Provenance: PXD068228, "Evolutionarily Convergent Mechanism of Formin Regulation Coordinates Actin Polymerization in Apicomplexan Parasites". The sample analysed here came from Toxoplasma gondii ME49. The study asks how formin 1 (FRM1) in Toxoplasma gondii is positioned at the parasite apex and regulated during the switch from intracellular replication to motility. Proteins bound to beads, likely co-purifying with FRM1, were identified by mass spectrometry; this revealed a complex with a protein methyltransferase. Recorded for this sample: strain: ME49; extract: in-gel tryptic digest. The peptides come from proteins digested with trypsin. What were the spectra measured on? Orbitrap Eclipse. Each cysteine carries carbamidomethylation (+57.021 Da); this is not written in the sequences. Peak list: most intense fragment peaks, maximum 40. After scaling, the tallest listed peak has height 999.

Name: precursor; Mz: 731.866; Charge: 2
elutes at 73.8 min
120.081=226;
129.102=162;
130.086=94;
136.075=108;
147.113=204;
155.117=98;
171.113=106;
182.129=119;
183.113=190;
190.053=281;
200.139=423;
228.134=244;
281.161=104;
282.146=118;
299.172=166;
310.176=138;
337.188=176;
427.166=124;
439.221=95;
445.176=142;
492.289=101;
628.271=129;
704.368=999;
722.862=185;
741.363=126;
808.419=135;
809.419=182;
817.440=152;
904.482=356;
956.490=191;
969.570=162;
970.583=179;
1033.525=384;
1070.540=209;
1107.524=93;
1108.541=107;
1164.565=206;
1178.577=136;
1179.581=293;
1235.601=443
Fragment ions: 147.113 = y1; 492.289 = y4; 704.368 = y6; 904.482 = y8; 1033.525 = y9; 1164.565 = y10; 1235.601 = y11; 228.134 = b2; 299.172 = b3; 129.102 = y1-H2O; 130.086 = y1-NH3; 281.161 = b3-H2O; 282.146 = b3-NH3; 628.271 = b6-H2O; 741.363 = b7-H2O; 200.139 = a2; 722.862 = precursor-H2O 2+; 171.113 = int. VA; 445.176 = int. PDMT
Interpretation: QVAMESIPDMTIK
Match confidence: 99%
Chemical formula: C62H107N15O21S2 | Monoisotopic mass: 1461.7207 Da | Intensity explained: 58% | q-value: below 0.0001 | Measured neutral mass: 1461.717 Da